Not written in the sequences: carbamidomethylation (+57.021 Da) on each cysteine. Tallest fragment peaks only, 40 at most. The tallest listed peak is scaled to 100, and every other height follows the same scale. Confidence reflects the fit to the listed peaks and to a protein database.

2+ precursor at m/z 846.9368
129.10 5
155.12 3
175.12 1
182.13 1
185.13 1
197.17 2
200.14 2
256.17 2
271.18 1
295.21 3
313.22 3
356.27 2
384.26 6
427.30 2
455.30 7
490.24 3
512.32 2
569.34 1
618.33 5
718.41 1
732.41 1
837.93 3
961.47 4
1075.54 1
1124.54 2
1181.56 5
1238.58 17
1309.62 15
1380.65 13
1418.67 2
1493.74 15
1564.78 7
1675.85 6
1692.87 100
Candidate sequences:
* KALAAGGYDVEKNNSR [very strong]
Elemental formula: C71H117N23O25 | Theoretical neutral mass: 1691.8591 Da | Error: -0.0 ppm | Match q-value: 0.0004 | Order not fixed by the main ion series: D9-E11, N13-S15
Peak annotations: [(175.12, "y1"), (182.13, "b2-H2O"), (185.13, "int. AL"), (200.14, "b2"), (256.17, "int. ALA"), (295.21, "b3-H2O"), (313.22, "b3"), (356.27, "a4"), (384.26, "b4"), (427.30, "a5"), (455.30, "b5"), (490.24, "y4"), (512.32, "b6"), (569.34, "b7"), (618.33, "y5"), (732.41, "b8"), (837.93, "precursor-H2O++"), (961.47, "y8"), (1075.54, "b11"), (1124.54, "y9"), (1181.56, "y10"), (1238.58, "y11"), (1309.62, "y12"), (1380.65, "y13"), (1493.74, "y14"), (1564.78, "y15"), (1692.87, "precursor")]

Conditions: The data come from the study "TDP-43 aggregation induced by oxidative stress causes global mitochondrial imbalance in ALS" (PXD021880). The sample analysed here came from Mus musculus. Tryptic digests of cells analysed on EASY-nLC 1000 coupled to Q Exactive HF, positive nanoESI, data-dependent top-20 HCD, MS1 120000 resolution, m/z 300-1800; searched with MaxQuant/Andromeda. The digestion used trypsin. Instrument for these spectra: Q Exactive HF. Note that fragments of known charge are reported as if singly charged.